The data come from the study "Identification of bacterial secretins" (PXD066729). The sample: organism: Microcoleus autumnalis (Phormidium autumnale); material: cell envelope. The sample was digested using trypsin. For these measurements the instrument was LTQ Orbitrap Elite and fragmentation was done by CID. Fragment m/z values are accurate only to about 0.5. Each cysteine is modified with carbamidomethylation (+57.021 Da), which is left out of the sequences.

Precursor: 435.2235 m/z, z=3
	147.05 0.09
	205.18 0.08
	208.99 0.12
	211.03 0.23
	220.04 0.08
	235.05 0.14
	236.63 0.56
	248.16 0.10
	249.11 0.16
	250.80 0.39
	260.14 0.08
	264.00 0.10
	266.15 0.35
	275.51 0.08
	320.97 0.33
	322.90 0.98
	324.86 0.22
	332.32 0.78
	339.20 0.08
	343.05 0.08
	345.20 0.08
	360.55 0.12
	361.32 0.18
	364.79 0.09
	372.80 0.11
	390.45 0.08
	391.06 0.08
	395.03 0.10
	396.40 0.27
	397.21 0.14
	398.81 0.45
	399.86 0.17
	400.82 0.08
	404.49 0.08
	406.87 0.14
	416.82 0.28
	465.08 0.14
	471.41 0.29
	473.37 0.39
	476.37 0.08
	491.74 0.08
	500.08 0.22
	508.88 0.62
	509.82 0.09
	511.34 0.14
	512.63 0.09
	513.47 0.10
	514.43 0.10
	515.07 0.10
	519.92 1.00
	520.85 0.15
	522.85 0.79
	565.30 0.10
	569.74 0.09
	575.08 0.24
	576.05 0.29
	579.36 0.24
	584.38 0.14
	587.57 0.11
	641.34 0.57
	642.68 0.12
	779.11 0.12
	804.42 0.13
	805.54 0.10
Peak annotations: 147.05 is y1 | 260.14 is y2 | 513.47 is y5 | 584.38 is y6 | 641.34 is y7 | 320.97 is y7^2+ | 804.42 is y8 | 471.41 is y9^2+ | 519.92 is y10^2+ | 266.15 is b2 | 500.08 is b4 | 250.80 is b4^2+ | 332.32 is b5^2+ | 360.55 is b6^2+ | 396.40 is b7^2+ | 473.37 is b9^2+ | 522.85 is b10^2+ | 579.36 is b11^2+ | 249.11 is b2-NH3 | 345.20 is b3-H2O
Matches:
#1 HQPHM[+31.9898]GAGPVIK	0.90
Calculated mass: 1302.6503 Da
Error: -1.2 ppm
Bond coverage: 9 of 11
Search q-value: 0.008
Protein match: M18 family aminopeptidase (MXAN_2382, Q1D9S1)